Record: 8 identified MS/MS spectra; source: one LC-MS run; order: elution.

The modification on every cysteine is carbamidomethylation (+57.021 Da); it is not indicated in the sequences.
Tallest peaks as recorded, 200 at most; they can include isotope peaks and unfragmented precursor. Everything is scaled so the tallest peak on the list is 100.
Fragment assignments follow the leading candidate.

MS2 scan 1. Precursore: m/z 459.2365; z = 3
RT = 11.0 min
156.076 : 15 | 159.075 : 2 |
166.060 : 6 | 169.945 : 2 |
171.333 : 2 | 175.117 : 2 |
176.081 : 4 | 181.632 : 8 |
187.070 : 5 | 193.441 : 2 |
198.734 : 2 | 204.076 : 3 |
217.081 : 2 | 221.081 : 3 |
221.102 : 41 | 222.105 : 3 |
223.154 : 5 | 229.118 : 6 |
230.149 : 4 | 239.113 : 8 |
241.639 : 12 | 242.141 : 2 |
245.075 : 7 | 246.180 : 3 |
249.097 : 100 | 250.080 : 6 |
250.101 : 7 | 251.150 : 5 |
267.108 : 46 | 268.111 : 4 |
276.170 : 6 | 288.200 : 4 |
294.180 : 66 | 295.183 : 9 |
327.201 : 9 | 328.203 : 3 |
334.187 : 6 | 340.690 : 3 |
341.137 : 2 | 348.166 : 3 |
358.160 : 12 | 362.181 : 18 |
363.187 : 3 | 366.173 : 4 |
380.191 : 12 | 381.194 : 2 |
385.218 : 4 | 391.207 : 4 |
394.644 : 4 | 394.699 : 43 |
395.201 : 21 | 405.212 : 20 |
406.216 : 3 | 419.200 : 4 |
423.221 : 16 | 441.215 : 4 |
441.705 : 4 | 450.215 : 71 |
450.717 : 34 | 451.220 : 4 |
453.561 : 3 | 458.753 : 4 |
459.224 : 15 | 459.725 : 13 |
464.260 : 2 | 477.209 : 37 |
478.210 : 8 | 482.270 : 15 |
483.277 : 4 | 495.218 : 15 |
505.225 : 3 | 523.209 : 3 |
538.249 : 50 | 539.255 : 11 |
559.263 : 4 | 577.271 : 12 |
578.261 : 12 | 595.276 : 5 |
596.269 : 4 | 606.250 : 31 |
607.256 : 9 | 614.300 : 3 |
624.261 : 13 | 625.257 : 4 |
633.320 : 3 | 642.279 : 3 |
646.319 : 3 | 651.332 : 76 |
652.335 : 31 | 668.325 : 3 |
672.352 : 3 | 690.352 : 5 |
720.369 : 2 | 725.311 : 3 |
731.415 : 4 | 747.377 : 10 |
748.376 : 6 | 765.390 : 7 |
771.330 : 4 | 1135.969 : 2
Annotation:
156.076,y1 +H
385.218,y3 +TK
482.270,y4 +P
241.639,y4^2+
668.325,y6 +GE
391.207,y7^2+ +L
187.070,b2 +EG
595.276,b6
765.390,b8 +LG
464.260,y4-H2O
419.200,b4-H2O
577.271,b6-H2O
690.352,b7-H2O
747.377,b8-H2O
159.075,a2
453.561,precursor-NH3^3+
242.141,y4^2+ 13C
483.277,y4 13C
748.376,b8-H2O 13C
Peptide: EGLHGTLGEPTKH
Probability correct: 0.90
Could also be: -
Chemical formula: C59H94N18O20
Source protein: Aminopeptidase Y (APE3, P37302)
Position in protein: 241-253
Precursor neutral mass: 1374.688 Da

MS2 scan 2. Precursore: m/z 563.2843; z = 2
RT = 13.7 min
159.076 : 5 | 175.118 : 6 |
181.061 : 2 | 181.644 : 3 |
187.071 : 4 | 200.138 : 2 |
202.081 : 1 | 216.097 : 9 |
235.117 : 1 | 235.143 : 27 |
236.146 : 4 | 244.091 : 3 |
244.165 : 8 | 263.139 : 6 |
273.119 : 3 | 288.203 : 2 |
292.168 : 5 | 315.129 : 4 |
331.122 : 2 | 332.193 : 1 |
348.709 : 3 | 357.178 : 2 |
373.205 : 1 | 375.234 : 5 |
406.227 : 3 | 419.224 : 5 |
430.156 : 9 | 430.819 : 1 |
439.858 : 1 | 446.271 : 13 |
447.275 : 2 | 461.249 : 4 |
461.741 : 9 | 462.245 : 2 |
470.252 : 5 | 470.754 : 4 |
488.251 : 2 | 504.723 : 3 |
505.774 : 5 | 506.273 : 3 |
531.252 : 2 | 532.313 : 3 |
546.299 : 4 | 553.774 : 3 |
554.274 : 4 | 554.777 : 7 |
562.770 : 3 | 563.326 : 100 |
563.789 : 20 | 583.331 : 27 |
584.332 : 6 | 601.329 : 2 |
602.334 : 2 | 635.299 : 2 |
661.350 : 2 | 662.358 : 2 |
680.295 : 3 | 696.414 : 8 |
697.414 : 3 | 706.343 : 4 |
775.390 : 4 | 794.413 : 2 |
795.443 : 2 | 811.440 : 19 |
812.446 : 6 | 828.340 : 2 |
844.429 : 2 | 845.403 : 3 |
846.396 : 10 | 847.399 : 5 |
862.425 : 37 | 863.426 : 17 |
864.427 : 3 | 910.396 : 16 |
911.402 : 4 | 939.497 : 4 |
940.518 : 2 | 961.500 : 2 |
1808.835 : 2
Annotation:
175.118,y1 +R
288.203,y2 +I
375.234,y3 +S
446.271,y4 +A
583.331,y5 +H
292.168,y5^2+
696.414,y6 +I
348.709,y6^2+
811.440,y7 +D
406.227,y7^2+
939.497,y8 +Q
470.252,y8^2+
505.774,y9^2+ +A
187.071,b2 +DA
315.129,b3 +Q
430.156,b4 +D
680.295,b6 +IH
794.413,y7-NH3
461.249,y8-H2O^2+
461.741,y8-NH3^2+
159.076,a2
554.274,precursor-H2O^2+
554.777,precursor-NH3^2+
216.097,int QD-CO
244.091,int QD
357.178,int QDI
447.275,y4 13C
462.245,y8-NH3^2+ 13C
470.754,y8^2+ 13C
506.273,y9^2+ 13C
584.332,y5 13C
697.414,y6 13C
812.446,y7 13C
Peptide: DAQDIHASIR
Probability correct: 0.99
Could also be: -
Chemical formula: C46H76N16O17
Source protein: Triosephosphate isomerase (TPI1, P00942)
Position in protein: 180-189
Precursor neutral mass: 1124.554 Da

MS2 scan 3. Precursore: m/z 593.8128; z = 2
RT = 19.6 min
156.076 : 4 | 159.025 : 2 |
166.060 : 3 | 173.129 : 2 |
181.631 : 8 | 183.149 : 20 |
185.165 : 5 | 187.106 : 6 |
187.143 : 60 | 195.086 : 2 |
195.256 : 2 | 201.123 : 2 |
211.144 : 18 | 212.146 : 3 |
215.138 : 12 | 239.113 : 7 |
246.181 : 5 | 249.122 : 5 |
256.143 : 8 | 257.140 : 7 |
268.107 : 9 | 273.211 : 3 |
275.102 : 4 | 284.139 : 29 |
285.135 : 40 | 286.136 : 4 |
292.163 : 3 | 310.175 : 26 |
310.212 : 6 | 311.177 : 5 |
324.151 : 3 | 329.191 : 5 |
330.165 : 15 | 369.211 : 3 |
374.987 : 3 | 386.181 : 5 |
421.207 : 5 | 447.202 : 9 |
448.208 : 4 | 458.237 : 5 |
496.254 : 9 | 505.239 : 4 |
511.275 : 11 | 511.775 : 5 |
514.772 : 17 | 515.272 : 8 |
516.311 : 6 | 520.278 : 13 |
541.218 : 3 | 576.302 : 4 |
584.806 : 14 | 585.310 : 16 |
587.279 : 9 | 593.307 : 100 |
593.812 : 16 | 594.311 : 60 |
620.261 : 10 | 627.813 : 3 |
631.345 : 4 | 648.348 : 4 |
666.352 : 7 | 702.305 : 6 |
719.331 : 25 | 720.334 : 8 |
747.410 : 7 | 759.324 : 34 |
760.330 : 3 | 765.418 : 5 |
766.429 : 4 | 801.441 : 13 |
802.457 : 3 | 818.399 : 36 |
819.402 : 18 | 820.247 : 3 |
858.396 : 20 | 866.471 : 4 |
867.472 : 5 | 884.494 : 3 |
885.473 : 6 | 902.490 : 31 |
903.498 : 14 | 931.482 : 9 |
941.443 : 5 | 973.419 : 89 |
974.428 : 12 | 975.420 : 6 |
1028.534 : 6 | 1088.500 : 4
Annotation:
246.181,y2 +VK
516.311,y5 +NGV
801.441,y8 +GID
902.490,y9 +T
520.278,y10^2+ +H
285.135,b2 +FH
386.181,b3 +T
941.443,b9
511.275,y10-H2O^2+
257.140,a2
584.806,precursor-H2O^2+
593.812,precursor^2+
286.136,int GID
511.775,y10-H2O^2+ 13C
585.310,precursor-H2O^2+ 13C
903.498,y9 13C
Peptide: FHTGIDNGVVK
Probability correct: 0.99
Could also be: -
Chemical formula: C53H83N15O16
Source protein: Fructose-bisphosphate aldolase (FBA1, P14540)
Position in protein: 275-285
Precursor neutral mass: 1185.611 Da

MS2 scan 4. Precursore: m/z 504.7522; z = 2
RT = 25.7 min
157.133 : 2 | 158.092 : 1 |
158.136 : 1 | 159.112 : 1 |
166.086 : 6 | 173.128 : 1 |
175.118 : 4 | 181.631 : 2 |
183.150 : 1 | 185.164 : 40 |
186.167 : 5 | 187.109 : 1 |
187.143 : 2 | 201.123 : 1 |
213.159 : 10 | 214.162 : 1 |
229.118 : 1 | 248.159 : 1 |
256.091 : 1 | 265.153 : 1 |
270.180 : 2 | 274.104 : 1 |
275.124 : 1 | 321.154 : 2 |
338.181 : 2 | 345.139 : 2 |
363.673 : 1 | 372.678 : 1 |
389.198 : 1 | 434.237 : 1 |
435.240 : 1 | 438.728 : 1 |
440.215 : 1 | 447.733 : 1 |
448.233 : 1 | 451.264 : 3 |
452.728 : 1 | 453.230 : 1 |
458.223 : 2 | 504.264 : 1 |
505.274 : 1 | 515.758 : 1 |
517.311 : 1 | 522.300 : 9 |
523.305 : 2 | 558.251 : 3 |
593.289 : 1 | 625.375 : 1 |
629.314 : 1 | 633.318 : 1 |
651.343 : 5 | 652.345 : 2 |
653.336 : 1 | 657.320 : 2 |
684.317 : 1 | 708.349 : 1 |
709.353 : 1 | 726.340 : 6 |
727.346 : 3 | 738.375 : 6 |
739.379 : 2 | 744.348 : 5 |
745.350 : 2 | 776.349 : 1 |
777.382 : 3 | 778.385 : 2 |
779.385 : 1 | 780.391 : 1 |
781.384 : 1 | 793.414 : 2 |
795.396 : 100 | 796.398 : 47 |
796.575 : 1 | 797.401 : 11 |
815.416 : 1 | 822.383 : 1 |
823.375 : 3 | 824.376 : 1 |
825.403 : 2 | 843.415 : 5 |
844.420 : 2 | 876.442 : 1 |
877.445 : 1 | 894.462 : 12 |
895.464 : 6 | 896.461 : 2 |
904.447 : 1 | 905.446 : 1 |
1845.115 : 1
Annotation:
166.086,y1 +F
265.153,y2 +V
823.375,y8
558.251,b6
657.320,b7 +V
744.348,b8 +S
372.678,b8^2+
843.415,b9 +V
726.340,b8-H2O
363.673,b8-H2O^2+
825.403,b9-H2O
815.416,a9
727.346,b8-H2O 13C
745.350,b8 13C
824.376,y8 13C
844.420,b9 13C
Peptide: KGGEGEVSVF
Probability correct: 0.90
Could also be: -
Chemical formula: C44H69N11O16
Source protein: Lysine--tRNA ligase, cytoplasmic (KRS1, P15180)
Position in protein: 193-202
Precursor neutral mass: 1007.490 Da

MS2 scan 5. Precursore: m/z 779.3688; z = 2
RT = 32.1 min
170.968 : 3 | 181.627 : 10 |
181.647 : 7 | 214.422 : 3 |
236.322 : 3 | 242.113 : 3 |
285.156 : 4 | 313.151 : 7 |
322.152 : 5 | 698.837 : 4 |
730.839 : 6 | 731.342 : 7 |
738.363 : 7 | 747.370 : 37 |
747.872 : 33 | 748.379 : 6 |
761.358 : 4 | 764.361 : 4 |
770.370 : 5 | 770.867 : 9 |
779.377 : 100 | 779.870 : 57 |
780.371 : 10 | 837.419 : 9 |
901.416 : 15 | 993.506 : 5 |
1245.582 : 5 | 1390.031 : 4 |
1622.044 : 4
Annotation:
322.152,y2 +M[+15.9949]R
764.361,y6
901.416,y7 +H
1245.582,y11
730.839,y14^2+ +SGA
242.113,b3 +PSG
313.151,b4 +A
837.419,y7-CH4SO
993.506,y9-CH4SO
698.837,y14-CH4SO^2+
285.156,a4
747.370,precursor-CH4SO^2+
770.370,precursor-H2O^2+
731.342,y14^2+ 13C
747.872,precursor-CH4SO^2+ 13C
748.379,precursor-CH4SO^2+ 13C2
770.867,precursor-H2O^2+ 13C
Peptide: PSGASTGVHEALEM[+15.9949]R
Probability correct: 0.90
Could also be: -
Chemical formula: C63H104N20O24S
Precursor neutral mass: 1556.723 Da

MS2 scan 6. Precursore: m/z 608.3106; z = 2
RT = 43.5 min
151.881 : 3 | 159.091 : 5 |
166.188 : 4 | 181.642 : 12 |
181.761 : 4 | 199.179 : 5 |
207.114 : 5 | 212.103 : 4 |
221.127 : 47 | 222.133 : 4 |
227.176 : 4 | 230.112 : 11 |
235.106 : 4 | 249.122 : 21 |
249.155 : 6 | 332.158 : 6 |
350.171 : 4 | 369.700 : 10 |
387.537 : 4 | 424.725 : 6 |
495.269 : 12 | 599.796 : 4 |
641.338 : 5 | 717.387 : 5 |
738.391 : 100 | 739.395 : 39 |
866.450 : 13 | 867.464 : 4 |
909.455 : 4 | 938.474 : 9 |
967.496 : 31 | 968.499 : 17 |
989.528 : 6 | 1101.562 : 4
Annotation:
641.338,y5
738.391,y6 +P
369.700,y6^2+
866.450,y7 +Q
967.496,y8 +T
249.122,b2 +TF
350.171,b3 +T
424.725,y7-H2O^2+
332.158,b3-H2O
221.127,a2
599.796,precursor-NH3^2+
212.103,int TQ-H2O
230.112,int TQ
222.133,a2 13C
739.395,y6 13C
968.499,y8 13C
Peptide: TFTQPFFTAR
Probability correct: 0.85
Could also be: something unlisted, 0.15
Chemical formula: C58H82N14O15
Source protein: Non-selective voltage-gated ion channel 1 (POR1, P04840)
Position in protein: 115-124
Precursor neutral mass: 1214.607 Da

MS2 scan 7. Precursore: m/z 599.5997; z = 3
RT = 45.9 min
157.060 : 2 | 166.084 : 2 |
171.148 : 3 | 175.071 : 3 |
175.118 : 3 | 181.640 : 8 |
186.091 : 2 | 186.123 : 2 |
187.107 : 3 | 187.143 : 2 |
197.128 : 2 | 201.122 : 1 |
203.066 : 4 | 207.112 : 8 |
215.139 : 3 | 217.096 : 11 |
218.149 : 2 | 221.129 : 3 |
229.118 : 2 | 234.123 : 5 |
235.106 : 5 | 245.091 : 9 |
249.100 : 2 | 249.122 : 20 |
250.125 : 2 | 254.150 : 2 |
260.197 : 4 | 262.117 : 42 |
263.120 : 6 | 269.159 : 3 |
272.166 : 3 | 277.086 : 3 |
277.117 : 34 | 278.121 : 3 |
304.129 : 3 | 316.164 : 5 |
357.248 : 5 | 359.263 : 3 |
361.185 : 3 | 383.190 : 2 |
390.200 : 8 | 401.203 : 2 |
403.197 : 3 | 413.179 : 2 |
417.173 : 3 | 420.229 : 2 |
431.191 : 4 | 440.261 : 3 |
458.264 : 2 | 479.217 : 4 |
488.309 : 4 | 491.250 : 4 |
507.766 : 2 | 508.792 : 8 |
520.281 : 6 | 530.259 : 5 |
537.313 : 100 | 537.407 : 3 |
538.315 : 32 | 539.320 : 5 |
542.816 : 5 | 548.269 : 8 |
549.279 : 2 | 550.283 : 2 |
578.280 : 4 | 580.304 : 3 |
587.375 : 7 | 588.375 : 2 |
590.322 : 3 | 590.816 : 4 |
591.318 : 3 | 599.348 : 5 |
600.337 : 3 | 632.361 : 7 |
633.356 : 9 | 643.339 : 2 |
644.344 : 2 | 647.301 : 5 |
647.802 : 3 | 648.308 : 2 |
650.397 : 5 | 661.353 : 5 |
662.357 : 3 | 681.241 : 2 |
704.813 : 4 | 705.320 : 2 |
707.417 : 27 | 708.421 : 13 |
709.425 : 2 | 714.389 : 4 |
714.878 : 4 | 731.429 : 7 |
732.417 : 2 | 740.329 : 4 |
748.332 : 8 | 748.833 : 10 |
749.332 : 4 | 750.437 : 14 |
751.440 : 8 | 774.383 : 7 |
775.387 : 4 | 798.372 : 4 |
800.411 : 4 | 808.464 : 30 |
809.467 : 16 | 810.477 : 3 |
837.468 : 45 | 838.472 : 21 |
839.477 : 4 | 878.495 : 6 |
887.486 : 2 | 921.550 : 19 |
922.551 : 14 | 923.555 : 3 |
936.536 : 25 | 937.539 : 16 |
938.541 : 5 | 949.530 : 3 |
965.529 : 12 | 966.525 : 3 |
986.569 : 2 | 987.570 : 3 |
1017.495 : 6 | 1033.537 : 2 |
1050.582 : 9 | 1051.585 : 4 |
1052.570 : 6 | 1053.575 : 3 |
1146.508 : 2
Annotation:
175.118,y1 +R
580.304,y4 +EYI
774.383,y6 +GH
1017.495,y8 +GW
647.301,y10^2+ +FE
704.813,y11^2+ +D
748.332,y12^2+ +S
203.066,b2 +SD
175.071,a2
647.802,y10^2+ 13C
648.308,y10^2+ 13C2
705.320,y11^2+ 13C
748.833,y12^2+ 13C
749.332,y12^2+ 13C2
775.387,y6 13C
Peptide: SDVSDFEGWGHEYIR
Probability correct: 0.85
Could also be: something unlisted, 0.15
Chemical formula: C80H109N21O27
Source protein: 26S proteasome regulatory subunit RPN1 (RPN1, P38764)
Position in protein: 141-155
Precursor neutral mass: 1795.777 Da

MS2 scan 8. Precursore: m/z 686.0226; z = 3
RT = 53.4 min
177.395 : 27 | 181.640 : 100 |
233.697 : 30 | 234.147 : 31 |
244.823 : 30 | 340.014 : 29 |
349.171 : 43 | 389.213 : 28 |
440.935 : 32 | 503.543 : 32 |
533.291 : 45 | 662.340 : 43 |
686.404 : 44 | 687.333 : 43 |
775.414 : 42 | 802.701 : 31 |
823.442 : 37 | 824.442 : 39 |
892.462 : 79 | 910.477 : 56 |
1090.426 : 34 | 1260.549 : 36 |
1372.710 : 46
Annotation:
234.147,y2 +SK
349.171,y3 +D
533.291,y5 +AI
662.340,y6 +E
775.414,y7 +I
823.442,b8
910.477,b9 +S
892.462,b9-H2O
824.442,b8 13C
Peptide: AIAHPSFVSIEEIEAIDSK
Probability correct: 0.90
Could also be: -
Chemical formula: C92H146N22O31
Source protein: Protein AIM2 (AIM2, P39721)
Position in protein: 151-169
Precursor neutral mass: 2055.046 Da

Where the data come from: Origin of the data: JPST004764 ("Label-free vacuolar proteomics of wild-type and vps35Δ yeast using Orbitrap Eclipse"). Species: Saccharomyces cerevisiae. Sample details: strain: BY4741; material: isolated vacuoles; genotype: wild type; time: stationary phase. The protein sample was treated with trypsin for digestion. Instrument: Orbitrap Eclipse (fragmentation by HCD).